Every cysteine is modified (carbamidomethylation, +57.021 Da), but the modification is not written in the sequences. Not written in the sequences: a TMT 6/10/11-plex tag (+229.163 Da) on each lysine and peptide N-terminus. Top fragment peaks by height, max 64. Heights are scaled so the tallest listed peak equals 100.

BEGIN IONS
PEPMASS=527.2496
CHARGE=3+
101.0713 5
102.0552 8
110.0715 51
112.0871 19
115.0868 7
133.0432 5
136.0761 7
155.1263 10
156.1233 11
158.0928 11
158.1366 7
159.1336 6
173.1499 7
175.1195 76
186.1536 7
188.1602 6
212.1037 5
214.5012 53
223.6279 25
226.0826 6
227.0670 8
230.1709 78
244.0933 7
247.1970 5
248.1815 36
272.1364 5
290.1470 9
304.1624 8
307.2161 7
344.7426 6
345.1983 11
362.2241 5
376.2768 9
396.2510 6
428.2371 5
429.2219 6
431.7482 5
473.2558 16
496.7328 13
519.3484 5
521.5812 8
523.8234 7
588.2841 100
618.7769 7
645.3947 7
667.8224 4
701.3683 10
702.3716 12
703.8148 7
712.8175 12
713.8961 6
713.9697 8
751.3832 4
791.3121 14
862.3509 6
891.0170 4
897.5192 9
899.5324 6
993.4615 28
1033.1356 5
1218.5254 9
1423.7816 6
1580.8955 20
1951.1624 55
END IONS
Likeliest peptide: DQDLASCDRDR
Conf.: confident
Modified residues: only the fixed ones; Theoretical neutral mass: 1578.7259 Da; Precursor error: +0.7 ppm; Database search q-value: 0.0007; Species: Homo sapiens; Measured neutral mass: 1578.727 Da; Residues the ladder does not order: A5-D8
Matched peaks: 101.0713 [Q immonium] | 112.0871 [R-NH3 immonium] | 133.0432 [C(cam) immonium] | 158.0928 [y1-NH3] | 175.1195 [y1] | 223.6279 [y3^2] | 230.1709 [cleaved tag] | 272.1364 [y2-H2O] | 290.1470 [y2] | 345.1983 [b1] | 428.2371 [y3-H2O] | 429.2219 [y3-NH3] | 473.2558 [b2] | 496.7328 [y8^2] | 588.2841 [b3] | 701.3683 [b4] | 791.3121 [y6-NH3] | 862.3509 [y7-NH3] | 1218.5254 [y10-NH3]

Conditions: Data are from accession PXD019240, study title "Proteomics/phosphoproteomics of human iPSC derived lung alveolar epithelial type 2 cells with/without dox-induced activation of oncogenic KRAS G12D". The biological material was derived from Homo sapiens. Sample details: strain: iPSC line with NKX2-1 GFP and SFTPC tdTomato reporters; material: iPSC-derived alveolar epithelial type 2 cells; genotype: doxycycline-inducible KRAS G12D in AAVS1; extract: whole proteome; tmt mix: doxycycline vs vehicle. Digest: trypsin. Spectrometer: Q Exactive HF-X. Where isotope peaks gave a fragment's charge, it was converted to its singly charged m/z.